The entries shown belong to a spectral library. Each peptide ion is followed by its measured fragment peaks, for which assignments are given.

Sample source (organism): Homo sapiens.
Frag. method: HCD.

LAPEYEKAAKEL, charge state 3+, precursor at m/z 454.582
m_z = 102.054 | intensity = 2.45 | id = immonium E
m_z = 129.102 | intensity = 22.95
m_z = 132.102 | intensity = 7.83 | id = y1
m_z = 136.075 | intensity = 3.57 | id = immonium Y
m_z = 141.102 | intensity = 4.20 | id = int AP-CO
m_z = 157.133 | intensity = 69.92 | id = a2
m_z = 169.097 | intensity = 3.12 | id = int AP
m_z = 185.128 | intensity = 35.96 | id = b2
m_z = 197.128 | intensity = 2.67
m_z = 199.107 | intensity = 26.12 | id = int PE-CO
m_z = 200.138 | intensity = 3.58 | id = int KA
m_z = 227.102 | intensity = 37.28 | id = int PE
m_z = 240.134 | intensity = 3.76
m_z = 243.133 | intensity = 19.59 | id = y2-H2O
m_z = 261.145 | intensity = 3.38 | id = y2
m_z = 265.117 | intensity = 2.66 | id = int EY-CO
m_z = 293.112 | intensity = 2.66 | id = int EY
m_z = 298.141 | intensity = 2.59 | id = int APE
m_z = 349.510 | intensity = 2.72
m_z = 359.673 | intensity = 2.24
m_z = 377.872 | intensity = 3.05
m_z = 387.204 | intensity = 5.70
m_z = 389.239 | intensity = 8.53 | id = y3
m_z = 390.166 | intensity = 9.47 | id = int PEY
m_z = 393.207 | intensity = 60.35 | id = y10(3+)
m_z = 399.271 | intensity = 2.54 | id = int KAAK
m_z = 400.216 | intensity = 3.05 | id = int EKAA
m_z = 459.239 | intensity = 8.82
m_z = 460.274 | intensity = 6.68 | id = y4
m_z = 476.259 | intensity = 9.30 | id = y8(2+)
m_z = 509.762 | intensity = 2.40
m_z = 514.755 | intensity = 10.68
m_z = 519.207 | intensity = 8.49 | id = int PEYE
m_z = 523.760 | intensity = 33.06
m_z = 528.311 | intensity = 2.77
m_z = 531.312 | intensity = 9.77 | id = y5
m_z = 531.776 | intensity = 7.05 | id = y9-H2O(2+)
m_z = 532.765 | intensity = 21.22
m_z = 540.782 | intensity = 12.15 | id = y9(2+)
m_z = 559.280 | intensity = 3.93
m_z = 563.284 | intensity = 4.00
m_z = 566.308 | intensity = 2.27
m_z = 571.295 | intensity = 3.18
m_z = 580.301 | intensity = 8.57 | id = y10-H2O(2+)
m_z = 589.308 | intensity = 100.00 | id = y10(2+)
m_z = 624.827 | intensity = 16.35 | id = y11(2+)
m_z = 647.303 | intensity = 4.58 | id = int PEYEK
m_z = 657.359 | intensity = 2.28
m_z = 659.407 | intensity = 9.87 | id = y6
m_z = 691.378 | intensity = 4.54
m_z = 692.311 | intensity = 2.44
m_z = 718.336 | intensity = 6.63 | id = int PEYEKA
m_z = 738.344 | intensity = 2.58
m_z = 788.449 | intensity = 8.32 | id = y7
m_z = 789.373 | intensity = 10.05
m_z = 802.403 | intensity = 4.01
m_z = 820.418 | intensity = 11.33
m_z = 917.472 | intensity = 4.82
m_z = 931.451 | intensity = 2.98
m_z = 933.502 | intensity = 2.60 | id = y8-H2O
m_z = 949.461 | intensity = 5.11
m_z = 951.514 | intensity = 27.29 | id = y8
m_z = 1062.540 | intensity = 4.14 | id = y9-H2O
m_z = 1080.556 | intensity = 16.00 | id = y9
Conf.: high, 99%

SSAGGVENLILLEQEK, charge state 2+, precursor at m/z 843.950
m_z = 129.066 | intensity = 5.83 | id = int AG
m_z = 129.103 | intensity = 13.60 | id = y1-H2O
m_z = 130.087 | intensity = 7.74 | id = y1-NH3
m_z = 147.077 | intensity = 6.33 | id = a2
m_z = 147.113 | intensity = 8.64 | id = y1
m_z = 157.062 | intensity = 14.88 | id = b2-H2O
m_z = 175.072 | intensity = 6.70 | id = b2
m_z = 183.150 | intensity = 8.52
m_z = 211.145 | intensity = 10.92
m_z = 227.176 | intensity = 6.07 | id = int LI
m_z = 228.099 | intensity = 18.36 | id = b3-H2O
m_z = 229.120 | intensity = 5.80 | id = int VE
m_z = 240.099 | intensity = 9.23 | id = int EQ-H2O
m_z = 244.094 | intensity = 8.98 | id = int EN
m_z = 257.161 | intensity = 12.08
m_z = 258.111 | intensity = 7.30 | id = int EQ
m_z = 258.145 | intensity = 8.18 | id = y2-H2O
m_z = 276.157 | intensity = 11.34 | id = y2
m_z = 285.157 | intensity = 5.40 | id = int AGGV
m_z = 300.157 | intensity = 5.53
m_z = 303.130 | intensity = 5.38 | id = b4
m_z = 309.159 | intensity = 6.60
m_z = 324.130 | intensity = 9.16
m_z = 341.219 | intensity = 5.32 | id = int NLI
m_z = 342.142 | intensity = 20.89 | id = b5-H2O
m_z = 343.164 | intensity = 6.52 | id = int VEN
m_z = 354.177 | intensity = 6.84
m_z = 357.178 | intensity = 12.10 | id = int ENL
m_z = 360.154 | intensity = 11.69 | id = b5
m_z = 386.205 | intensity = 19.68 | id = y3-H2O
m_z = 387.189 | intensity = 19.27 | id = y3-NH3
m_z = 396.190 | intensity = 7.00
m_z = 404.215 | intensity = 23.61 | id = y3
m_z = 414.200 | intensity = 8.09
m_z = 423.201 | intensity = 8.77
m_z = 431.227 | intensity = 20.18 | id = a6
m_z = 441.211 | intensity = 14.76 | id = b6-H2O
m_z = 459.222 | intensity = 13.78 | id = b6
m_z = 511.220 | intensity = 6.06
m_z = 515.248 | intensity = 23.83 | id = y4-H2O
m_z = 533.259 | intensity = 58.11 | id = y4
m_z = 570.292 | intensity = 5.98
m_z = 588.259 | intensity = 7.04 | id = b7
m_z = 624.304 | intensity = 6.02
m_z = 641.325 | intensity = 5.34
m_z = 646.344 | intensity = 70.21 | id = y5
m_z = 685.283 | intensity = 7.67 | id = b8-NH3
m_z = 759.427 | intensity = 100.00 | id = y6
m_z = 780.347 | intensity = 6.20
m_z = 797.382 | intensity = 5.65 | id = b9-H2O
m_z = 798.369 | intensity = 11.23 | id = b9-NH3
m_z = 815.391 | intensity = 13.18 | id = b9
m_z = 872.511 | intensity = 81.35 | id = y7
m_z = 928.469 | intensity = 5.41 | id = b10
m_z = 946.514 | intensity = 6.08
m_z = 985.597 | intensity = 26.03 | id = y8
m_z = 1099.640 | intensity = 40.50 | id = y9
m_z = 1210.678 | intensity = 7.77 | id = y10-H2O
m_z = 1211.664 | intensity = 7.46 | id = y10-NH3
m_z = 1218.661 | intensity = 9.59
m_z = 1228.683 | intensity = 75.15 | id = y10
m_z = 1327.746 | intensity = 12.44 | id = y11
m_z = 1384.777 | intensity = 13.35 | id = y12
m_z = 1441.798 | intensity = 14.66 | id = y13
Conf.: high, 99%

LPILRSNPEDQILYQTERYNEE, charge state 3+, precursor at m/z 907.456
m_z = 101.071 | intensity = 15.83 | id = immonium Q
m_z = 102.055 | intensity = 10.36 | id = immonium E
m_z = 110.072 | intensity = 13.94
m_z = 120.081 | intensity = 29.44
m_z = 129.102 | intensity = 19.24
m_z = 130.086 | intensity = 12.27
m_z = 136.076 | intensity = 63.23 | id = immonium Y
m_z = 147.113 | intensity = 23.50
m_z = 148.060 | intensity = 11.12 | id = y1
m_z = 169.097 | intensity = 12.48
m_z = 173.129 | intensity = 13.76
m_z = 183.149 | intensity = 12.60 | id = a2
m_z = 201.124 | intensity = 13.55
m_z = 211.145 | intensity = 16.22 | id = b2
m_z = 244.092 | intensity = 21.62 | id = int DQ
m_z = 244.166 | intensity = 10.97
m_z = 249.159 | intensity = 25.17
m_z = 259.092 | intensity = 24.88 | id = y2-H2O
m_z = 292.130 | intensity = 13.16 | id = int YQ
m_z = 470.189 | intensity = 10.24 | id = int PEDQ
m_z = 511.767 | intensity = 10.60
m_z = 567.289 | intensity = 9.07
m_z = 568.309 | intensity = 15.78 | id = b10(2+)
m_z = 568.812 | intensity = 16.28 | id = b10(2+) isotope
m_z = 575.796 | intensity = 38.23
m_z = 576.818 | intensity = 30.25
m_z = 618.339 | intensity = 24.19
m_z = 623.833 | intensity = 12.34 | id = b11-NH3(2+)
m_z = 632.337 | intensity = 100.00 | id = b11(2+)
m_z = 674.882 | intensity = 15.88
m_z = 675.387 | intensity = 22.50
m_z = 688.879 | intensity = 40.62 | id = b12(2+)
m_z = 710.313 | intensity = 16.50 | id = y5
m_z = 794.487 | intensity = 26.42 | id = b7
m_z = 832.416 | intensity = 9.63
m_z = 839.343 | intensity = 16.05 | id = y6
m_z = 902.126 | intensity = 14.38
m_z = 940.405 | intensity = 42.65 | id = y7
m_z = 941.393 | intensity = 17.33
m_z = 1020.577 | intensity = 10.33 | id = b9
m_z = 1050.447 | intensity = 11.32 | id = y8-H2O
m_z = 1051.445 | intensity = 20.10 | id = y8-NH3
m_z = 1053.501 | intensity = 11.98
m_z = 1068.458 | intensity = 42.21 | id = y8
m_z = 1084.086 | intensity = 23.54 | id = b18(2+)
m_z = 1088.007 | intensity = 10.87
m_z = 1135.612 | intensity = 30.15 | id = b10
m_z = 1150.552 | intensity = 9.37
m_z = 1151.586 | intensity = 12.70
m_z = 1152.113 | intensity = 10.42
m_z = 1165.595 | intensity = 9.47 | id = b19(2+)
m_z = 1166.108 | intensity = 18.92
m_z = 1197.524 | intensity = 11.94
m_z = 1214.525 | intensity = 22.13
m_z = 1215.498 | intensity = 13.77
m_z = 1222.615 | intensity = 12.21 | id = b20(2+)
m_z = 1224.107 | intensity = 17.65
m_z = 1231.521 | intensity = 66.94 | id = y9
m_z = 1263.670 | intensity = 33.76 | id = b11
m_z = 1287.642 | intensity = 12.87
m_z = 1327.568 | intensity = 12.00 | id = y10-NH3
m_z = 1344.603 | intensity = 44.87 | id = y10
m_z = 1376.763 | intensity = 18.01 | id = b12
m_z = 1377.755 | intensity = 18.57 | id = b12 isotope
Conf.: high, 99%

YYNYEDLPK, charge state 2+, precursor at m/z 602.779
m_z = 101.071 | intensity = 1.89
m_z = 102.055 | intensity = 8.42 | id = immonium E
m_z = 110.072 | intensity = 16.00
m_z = 115.087 | intensity = 1.95
m_z = 119.049 | intensity = 4.04
m_z = 120.081 | intensity = 16.00
m_z = 129.102 | intensity = 21.91 | id = y1-H2O
m_z = 130.086 | intensity = 18.36 | id = y1-NH3
m_z = 136.076 | intensity = 100.00 | id = immonium Y
m_z = 147.044 | intensity = 1.82
m_z = 147.113 | intensity = 26.20 | id = y1
m_z = 159.091 | intensity = 1.79
m_z = 166.084 | intensity = 1.66
m_z = 170.069 | intensity = 3.00
m_z = 172.135 | intensity = 1.83
m_z = 173.091 | intensity = 1.93
m_z = 173.128 | intensity = 2.23
m_z = 185.092 | intensity = 1.99
m_z = 197.128 | intensity = 4.17
m_z = 198.064 | intensity = 2.51
m_z = 201.123 | intensity = 7.31
m_z = 213.087 | intensity = 2.03
m_z = 215.139 | intensity = 13.17
m_z = 217.082 | intensity = 2.14
m_z = 227.103 | intensity = 2.18
m_z = 244.166 | intensity = 19.02 | id = y2
m_z = 260.197 | intensity = 2.51
m_z = 278.114 | intensity = 8.61 | id = int YN
m_z = 294.180 | intensity = 2.09
m_z = 299.139 | intensity = 30.35 | id = a2
m_z = 301.414 | intensity = 1.70
m_z = 327.132 | intensity = 2.97 | id = b2
m_z = 357.249 | intensity = 2.57 | id = y3
m_z = 449.625 | intensity = 2.20
m_z = 472.276 | intensity = 2.58 | id = y4
m_z = 498.479 | intensity = 2.10
m_z = 499.448 | intensity = 2.12
m_z = 503.241 | intensity = 2.02
m_z = 522.179 | intensity = 7.09 | id = int NYED
m_z = 567.242 | intensity = 10.60
m_z = 578.706 | intensity = 2.76
m_z = 616.334 | intensity = 2.75
m_z = 680.329 | intensity = 12.01
m_z = 684.260 | intensity = 2.32
m_z = 764.377 | intensity = 7.68 | id = y6
m_z = 835.391 | intensity = 3.90
m_z = 836.383 | intensity = 2.46
m_z = 861.392 | intensity = 2.66 | id = y7-NH3
m_z = 878.422 | intensity = 16.00 | id = y7
m_z = 964.470 | intensity = 3.63
m_z = 976.424 | intensity = 2.26
m_z = 976.664 | intensity = 3.38
m_z = 1041.484 | intensity = 4.13 | id = y8
Conf.: high, 99%